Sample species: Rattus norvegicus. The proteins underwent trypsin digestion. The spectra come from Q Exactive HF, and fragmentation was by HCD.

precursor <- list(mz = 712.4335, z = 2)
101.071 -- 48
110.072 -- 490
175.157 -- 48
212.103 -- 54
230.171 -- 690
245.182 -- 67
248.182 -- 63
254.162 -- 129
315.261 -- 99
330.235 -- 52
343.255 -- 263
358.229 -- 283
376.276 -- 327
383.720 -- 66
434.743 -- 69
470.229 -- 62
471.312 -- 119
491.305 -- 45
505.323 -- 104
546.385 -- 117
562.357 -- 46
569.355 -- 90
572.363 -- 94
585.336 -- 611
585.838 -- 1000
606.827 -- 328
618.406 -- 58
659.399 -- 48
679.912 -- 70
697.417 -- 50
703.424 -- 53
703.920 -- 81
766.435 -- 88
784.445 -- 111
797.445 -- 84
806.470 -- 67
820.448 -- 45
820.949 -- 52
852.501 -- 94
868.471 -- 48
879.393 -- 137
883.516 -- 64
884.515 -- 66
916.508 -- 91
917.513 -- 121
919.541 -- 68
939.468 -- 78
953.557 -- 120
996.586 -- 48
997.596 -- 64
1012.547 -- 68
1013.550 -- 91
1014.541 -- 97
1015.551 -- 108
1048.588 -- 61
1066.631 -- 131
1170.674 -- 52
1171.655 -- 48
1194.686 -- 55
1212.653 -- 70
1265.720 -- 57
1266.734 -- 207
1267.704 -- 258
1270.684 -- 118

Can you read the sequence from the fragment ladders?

The precursor has m/z 712.4335 and charge 2+, which gives a neutral mass of 1422.852 Da.

y series, read from the C-terminus, starting from water plus a proton (19.018):
y1 376.276: +357.258 = K(+229.16)
y2 505.323: +129.047 = E
y3 618.406: +113.083 = L/I
y5 852.501: +234.095 = a gap that could be A + Y, or F + S, or H + P
y6 953.557: +101.056 = T
y7 1066.631: +113.074 = L/I
Delta mass, final y ion to intact peptide (MH+): 357.23 = Q with the terminal +229.16

b series, reading in from the N-terminus, initial value a proton (1.007):
b1 358.229: +357.222 = Q with the terminal +229.16
b2 471.312: +113.083 = L/I
b3 572.363: +101.051 = T
b4 659.399: +87.036 = S
b5 806.470: +147.071 = F
b6 919.541: +113.071 = L/I
b7 1048.588: +129.047 = E
Subtract the last b ion from the whole peptide (MH+, less water): 357.26 = K(+229.16)

Assigned peptide (tmt)-QLTSFIEK(tmt), theoretical mass 1422.849 Da. Note that the steps do not separate L from I.

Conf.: very high, 99%
Fragment ions: cleaved tag 230.171, y1 376.276, b1 358.229, y7 1066.631, y6 953.557, b2 471.312, y2 505.323, b3 572.363, y5 852.501, prec-NH3++ 703.920, b6 919.541, b5 806.470, b7 1048.588, y3 618.406, prec-H2O++ 703.424, a1 330.235, b4 659.399, imm. Q 101.071